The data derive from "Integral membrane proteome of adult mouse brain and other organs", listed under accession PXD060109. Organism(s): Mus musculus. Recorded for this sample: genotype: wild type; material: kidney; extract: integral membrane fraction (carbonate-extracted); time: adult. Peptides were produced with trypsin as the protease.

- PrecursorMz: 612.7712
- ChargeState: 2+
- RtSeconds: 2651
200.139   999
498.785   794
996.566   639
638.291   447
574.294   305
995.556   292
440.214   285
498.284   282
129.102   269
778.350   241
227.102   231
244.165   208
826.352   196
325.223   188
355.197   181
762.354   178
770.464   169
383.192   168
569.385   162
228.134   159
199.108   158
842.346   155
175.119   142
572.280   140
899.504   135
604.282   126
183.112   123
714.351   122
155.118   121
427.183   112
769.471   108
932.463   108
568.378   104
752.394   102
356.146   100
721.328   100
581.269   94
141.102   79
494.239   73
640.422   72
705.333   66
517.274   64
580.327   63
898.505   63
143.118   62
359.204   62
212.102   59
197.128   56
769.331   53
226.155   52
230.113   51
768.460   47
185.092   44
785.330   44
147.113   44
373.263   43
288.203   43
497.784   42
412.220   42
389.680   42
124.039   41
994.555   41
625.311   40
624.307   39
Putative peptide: [-17.0265]-QTGLGM[+15.9949]GSTM[+15.9949]AR
Confidence in the match: 0.90
Next best: -
Modifications: cyclisation to pyroglutamate on the N-terminus, oxidation on M6 and oxidation on M10
Theoretical neutral mass: 1223.5275 Da
Mass error: +0.3 ppm
Cleavages seen: 6 of 11
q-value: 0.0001
Source protein: Solute carrier family 22 member 6 (Slc22a6, Q8VC69)
Protein positions: 449-460
Species: Mus musculus
Observed mass: 1223.528 Da
Order not fixed by the main ion series: Q1-L4, T9-A11
Peak annotations:
* 175.119 = y1
* 185.092 = a2
* 355.197 = a4
* 383.192 = b4
* 412.220 = a5
* 440.214 = b5
* 494.239 = y4
* 517.274 = y5-CH4SO
* 574.294 = y6-CH4SO
* 581.269 = y5
* 638.291 = y6
* 721.328 = y7-CH4SO
* 778.350 = y8-CH4SO
* 785.330 = y7
* 842.346 = y8